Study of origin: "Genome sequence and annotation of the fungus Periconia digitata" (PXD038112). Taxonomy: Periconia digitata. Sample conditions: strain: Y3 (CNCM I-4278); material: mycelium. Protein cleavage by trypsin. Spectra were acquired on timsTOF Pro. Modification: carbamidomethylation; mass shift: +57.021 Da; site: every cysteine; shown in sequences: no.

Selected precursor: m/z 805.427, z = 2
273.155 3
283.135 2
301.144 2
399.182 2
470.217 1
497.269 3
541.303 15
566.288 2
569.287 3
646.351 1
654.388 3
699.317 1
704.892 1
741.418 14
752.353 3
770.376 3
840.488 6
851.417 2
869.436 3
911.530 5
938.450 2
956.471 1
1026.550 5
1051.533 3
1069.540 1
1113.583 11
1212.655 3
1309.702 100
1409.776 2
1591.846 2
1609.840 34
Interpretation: GGSVPVSDAVSLPTAPR
Posterior probability: 99%
Formula: C69H116N20O24 | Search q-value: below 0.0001 | From protein: Vacuolar-sorting protein SNF7 (PDIGIT_LOCUS726, A0A9W4U1I2) | Organism: Periconia digitata
What each peak is: 273.155: a4+; 283.135: b4-H2O+; 301.144: b4+; 399.182: internal PVSD; 497.269: b6+; 541.303: y5+; 566.288: b7-H2O+; 569.287: internal PVSDAV; 646.351: y13-H2O++; 654.388: y6+; 699.317: b8+; 704.892: y14++; 741.418: y7+; 752.353: b9-H2O+; 770.376: b9+; 840.488: y8+; 851.417: b10-H2O+; 869.436: b10+; 911.530: y9+; 938.450: b11-H2O+; 956.471: b11+; 1026.550: y10+; 1051.533: b12-H2O+; 1069.540: b12+; 1113.583: y11+; 1212.655: y12+; 1309.702: y13+; 1609.840: prec+